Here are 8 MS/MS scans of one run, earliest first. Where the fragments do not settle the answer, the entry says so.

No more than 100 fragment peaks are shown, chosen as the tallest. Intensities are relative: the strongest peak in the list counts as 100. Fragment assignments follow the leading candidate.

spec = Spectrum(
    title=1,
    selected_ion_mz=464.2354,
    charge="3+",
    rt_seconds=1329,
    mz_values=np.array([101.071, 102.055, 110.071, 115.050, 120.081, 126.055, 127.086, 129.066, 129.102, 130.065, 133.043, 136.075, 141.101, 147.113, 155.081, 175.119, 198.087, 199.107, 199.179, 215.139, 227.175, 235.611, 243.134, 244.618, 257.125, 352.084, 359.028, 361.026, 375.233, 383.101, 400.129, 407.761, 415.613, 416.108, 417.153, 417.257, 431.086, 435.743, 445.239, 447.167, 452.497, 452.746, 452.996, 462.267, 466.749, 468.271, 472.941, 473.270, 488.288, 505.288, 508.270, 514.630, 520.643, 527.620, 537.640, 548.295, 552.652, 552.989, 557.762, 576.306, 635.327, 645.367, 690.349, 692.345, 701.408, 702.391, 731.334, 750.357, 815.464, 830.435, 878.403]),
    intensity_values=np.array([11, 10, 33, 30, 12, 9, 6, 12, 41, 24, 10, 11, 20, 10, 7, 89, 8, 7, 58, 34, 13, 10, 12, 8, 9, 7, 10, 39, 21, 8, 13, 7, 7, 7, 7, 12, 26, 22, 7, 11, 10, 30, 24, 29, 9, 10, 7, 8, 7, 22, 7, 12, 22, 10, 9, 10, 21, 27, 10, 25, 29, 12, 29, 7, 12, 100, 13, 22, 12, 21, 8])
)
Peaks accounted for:
175.119 y1 +R
375.233 y3 +SL
462.267 y4 +S
576.306 y5 +N
690.349 y6 +N
466.749 y7^2+ +K(+114.04)
243.134 b2 +LE
445.239 y4-NH3
508.270 y8-H2O^2+
215.139 a2
102.055 Imm-E
Interpretation: LEDTK(+114.04)NNSSLR
Assignment confidence: fairly high
Other contenders: none close
Precursor error: -0.3 ppm
Explained intensity: 21%
Protein match: Ubiquitin-conjugating enzyme E2 Q2 (Ube2q2, Q8K2Z8)
Position in protein: 90-100

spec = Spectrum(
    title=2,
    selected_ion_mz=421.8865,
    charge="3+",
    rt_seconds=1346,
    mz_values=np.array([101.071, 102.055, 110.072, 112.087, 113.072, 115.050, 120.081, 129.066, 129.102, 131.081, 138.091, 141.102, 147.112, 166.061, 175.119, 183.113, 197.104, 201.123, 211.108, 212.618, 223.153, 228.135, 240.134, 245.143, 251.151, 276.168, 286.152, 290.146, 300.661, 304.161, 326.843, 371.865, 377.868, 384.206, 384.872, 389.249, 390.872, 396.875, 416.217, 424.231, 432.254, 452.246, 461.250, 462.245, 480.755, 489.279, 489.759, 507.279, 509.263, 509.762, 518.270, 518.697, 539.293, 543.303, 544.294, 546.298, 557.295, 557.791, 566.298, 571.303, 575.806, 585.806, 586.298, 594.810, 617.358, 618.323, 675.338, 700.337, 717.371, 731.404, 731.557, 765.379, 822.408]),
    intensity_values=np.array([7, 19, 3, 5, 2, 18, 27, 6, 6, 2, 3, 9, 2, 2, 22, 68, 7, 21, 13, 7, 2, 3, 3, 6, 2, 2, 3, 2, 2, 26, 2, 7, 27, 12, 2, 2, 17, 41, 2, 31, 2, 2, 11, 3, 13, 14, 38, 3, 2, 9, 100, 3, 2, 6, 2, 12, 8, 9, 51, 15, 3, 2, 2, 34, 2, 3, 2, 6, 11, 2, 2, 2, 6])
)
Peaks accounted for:
175.119 y1 +R
304.161 y2 +E
546.298 y3 +K(+114.04)
675.338 y4 +E
822.408 y5 +F
489.759 y6^2+ +R
326.843 y6^3+
518.270 y7^2+ +G
286.152 y2-H2O
509.263 y7-H2O^2+
509.762 y7-NH3^2+
211.108 b2-H2O
424.231 b4-H2O
212.618 b4-H2O^2+
571.303 b5-H2O
700.337 b6-H2O
102.055 a1
201.123 a2
112.087 Imm-R-NH3
120.081 Imm-F
Interpretation: EVGRFEK(+114.04)ER
Assignment confidence: high
Other contenders: none close
Precursor error: +0.7 ppm
Explained intensity: 45%
Protein match: Sorting nexin-2 (Snx2, Q9CWK8)
Position in protein: 474-482

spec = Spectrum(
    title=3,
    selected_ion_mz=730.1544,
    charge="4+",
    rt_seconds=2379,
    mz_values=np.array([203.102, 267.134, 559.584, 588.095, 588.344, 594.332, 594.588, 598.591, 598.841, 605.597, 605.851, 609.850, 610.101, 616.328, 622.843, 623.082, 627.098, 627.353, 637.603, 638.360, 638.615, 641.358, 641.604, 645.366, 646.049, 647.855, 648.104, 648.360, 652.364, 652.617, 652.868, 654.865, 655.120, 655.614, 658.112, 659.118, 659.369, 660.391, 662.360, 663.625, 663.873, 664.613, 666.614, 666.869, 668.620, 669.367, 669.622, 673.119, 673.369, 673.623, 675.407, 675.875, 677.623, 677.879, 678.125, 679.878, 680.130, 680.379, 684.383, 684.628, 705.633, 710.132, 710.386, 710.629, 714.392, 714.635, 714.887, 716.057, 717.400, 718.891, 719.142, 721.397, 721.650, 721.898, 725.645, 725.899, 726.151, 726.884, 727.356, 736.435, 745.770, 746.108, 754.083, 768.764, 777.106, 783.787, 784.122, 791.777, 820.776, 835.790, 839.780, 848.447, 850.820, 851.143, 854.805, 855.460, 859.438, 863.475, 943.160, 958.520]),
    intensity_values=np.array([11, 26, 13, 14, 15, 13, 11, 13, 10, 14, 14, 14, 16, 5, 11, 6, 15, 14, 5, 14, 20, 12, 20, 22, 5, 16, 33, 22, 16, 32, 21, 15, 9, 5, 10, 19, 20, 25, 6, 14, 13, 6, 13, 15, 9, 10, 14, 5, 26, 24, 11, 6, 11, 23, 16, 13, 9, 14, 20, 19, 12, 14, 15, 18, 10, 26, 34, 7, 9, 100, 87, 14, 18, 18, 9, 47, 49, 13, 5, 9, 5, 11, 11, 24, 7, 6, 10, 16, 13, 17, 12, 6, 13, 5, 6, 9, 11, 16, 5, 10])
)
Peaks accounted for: none made
Interpretation: unassigned

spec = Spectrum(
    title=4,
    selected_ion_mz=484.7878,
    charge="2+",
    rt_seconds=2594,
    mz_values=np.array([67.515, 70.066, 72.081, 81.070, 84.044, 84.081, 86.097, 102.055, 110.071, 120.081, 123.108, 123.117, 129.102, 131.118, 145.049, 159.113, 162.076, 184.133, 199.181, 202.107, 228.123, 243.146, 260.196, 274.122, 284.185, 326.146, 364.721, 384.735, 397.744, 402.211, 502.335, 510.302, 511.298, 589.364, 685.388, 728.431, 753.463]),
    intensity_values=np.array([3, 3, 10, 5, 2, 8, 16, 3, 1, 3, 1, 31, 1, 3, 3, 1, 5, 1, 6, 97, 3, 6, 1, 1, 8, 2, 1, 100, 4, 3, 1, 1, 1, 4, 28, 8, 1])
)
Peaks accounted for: none made
Interpretation: none found

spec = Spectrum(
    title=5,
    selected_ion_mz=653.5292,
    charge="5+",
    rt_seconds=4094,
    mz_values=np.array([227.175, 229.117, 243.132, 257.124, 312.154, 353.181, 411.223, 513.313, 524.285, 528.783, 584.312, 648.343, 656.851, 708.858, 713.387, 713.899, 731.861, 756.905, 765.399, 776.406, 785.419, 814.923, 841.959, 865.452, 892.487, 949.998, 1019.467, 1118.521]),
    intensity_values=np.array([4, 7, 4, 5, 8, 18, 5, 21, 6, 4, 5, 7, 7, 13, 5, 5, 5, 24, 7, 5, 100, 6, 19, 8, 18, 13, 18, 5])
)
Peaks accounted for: none made
Interpretation: unidentified

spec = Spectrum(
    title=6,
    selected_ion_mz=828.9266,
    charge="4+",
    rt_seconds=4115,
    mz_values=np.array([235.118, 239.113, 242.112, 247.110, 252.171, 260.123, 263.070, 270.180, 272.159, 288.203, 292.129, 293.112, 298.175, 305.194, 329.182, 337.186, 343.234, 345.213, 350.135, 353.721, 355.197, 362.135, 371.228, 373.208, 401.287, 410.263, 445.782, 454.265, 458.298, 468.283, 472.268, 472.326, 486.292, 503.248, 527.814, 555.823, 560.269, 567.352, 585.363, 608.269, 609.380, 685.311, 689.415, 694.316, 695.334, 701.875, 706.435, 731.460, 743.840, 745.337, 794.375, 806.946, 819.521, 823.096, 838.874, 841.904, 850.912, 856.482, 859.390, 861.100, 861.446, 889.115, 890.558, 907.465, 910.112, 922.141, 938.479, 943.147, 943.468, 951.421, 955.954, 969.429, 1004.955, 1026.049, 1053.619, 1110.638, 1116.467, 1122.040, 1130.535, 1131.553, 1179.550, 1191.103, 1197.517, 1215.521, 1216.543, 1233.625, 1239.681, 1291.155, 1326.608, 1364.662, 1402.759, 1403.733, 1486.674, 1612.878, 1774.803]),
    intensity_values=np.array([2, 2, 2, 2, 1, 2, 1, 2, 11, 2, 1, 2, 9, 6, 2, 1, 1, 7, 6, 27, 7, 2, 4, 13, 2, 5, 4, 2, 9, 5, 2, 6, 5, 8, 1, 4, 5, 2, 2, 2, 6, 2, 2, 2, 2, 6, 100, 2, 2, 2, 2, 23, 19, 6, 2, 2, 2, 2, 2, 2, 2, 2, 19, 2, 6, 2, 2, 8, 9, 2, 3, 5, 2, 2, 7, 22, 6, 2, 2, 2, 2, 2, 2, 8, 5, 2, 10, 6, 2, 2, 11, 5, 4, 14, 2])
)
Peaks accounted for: none made
Interpretation: unknown

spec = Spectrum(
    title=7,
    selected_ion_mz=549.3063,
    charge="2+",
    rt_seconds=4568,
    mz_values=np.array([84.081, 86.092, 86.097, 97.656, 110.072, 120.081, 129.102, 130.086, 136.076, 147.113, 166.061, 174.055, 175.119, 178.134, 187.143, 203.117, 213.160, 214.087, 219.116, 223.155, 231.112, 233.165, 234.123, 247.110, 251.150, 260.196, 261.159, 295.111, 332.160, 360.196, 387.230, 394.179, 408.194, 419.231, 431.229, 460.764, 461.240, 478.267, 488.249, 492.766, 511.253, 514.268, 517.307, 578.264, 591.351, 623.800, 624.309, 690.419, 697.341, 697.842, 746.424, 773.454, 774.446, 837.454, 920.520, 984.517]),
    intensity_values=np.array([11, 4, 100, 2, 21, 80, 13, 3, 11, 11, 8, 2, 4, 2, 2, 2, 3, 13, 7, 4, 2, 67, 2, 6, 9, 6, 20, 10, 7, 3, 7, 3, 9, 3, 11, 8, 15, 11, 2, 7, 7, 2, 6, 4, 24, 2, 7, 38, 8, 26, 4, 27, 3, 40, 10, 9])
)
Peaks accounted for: none made
Interpretation: unknown

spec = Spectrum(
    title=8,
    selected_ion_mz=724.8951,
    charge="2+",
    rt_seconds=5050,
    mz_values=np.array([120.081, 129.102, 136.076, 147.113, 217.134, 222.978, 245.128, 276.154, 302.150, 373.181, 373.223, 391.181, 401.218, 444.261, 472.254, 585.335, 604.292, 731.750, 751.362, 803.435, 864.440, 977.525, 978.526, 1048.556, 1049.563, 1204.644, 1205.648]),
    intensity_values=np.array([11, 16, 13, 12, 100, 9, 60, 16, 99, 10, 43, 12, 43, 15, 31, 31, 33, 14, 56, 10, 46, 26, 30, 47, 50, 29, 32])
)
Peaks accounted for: none made
Interpretation: none found

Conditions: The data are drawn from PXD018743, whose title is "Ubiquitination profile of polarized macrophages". The sample was sourced from Mus musculus. The sample: material: macrophages; treatment: vehicle (PBS); extract: K-ε-GG ubiquitin remnant peptide enrichment. Digestion protease: trypsin. The spectra come from Q Exactive, and fragmentation was by HCD.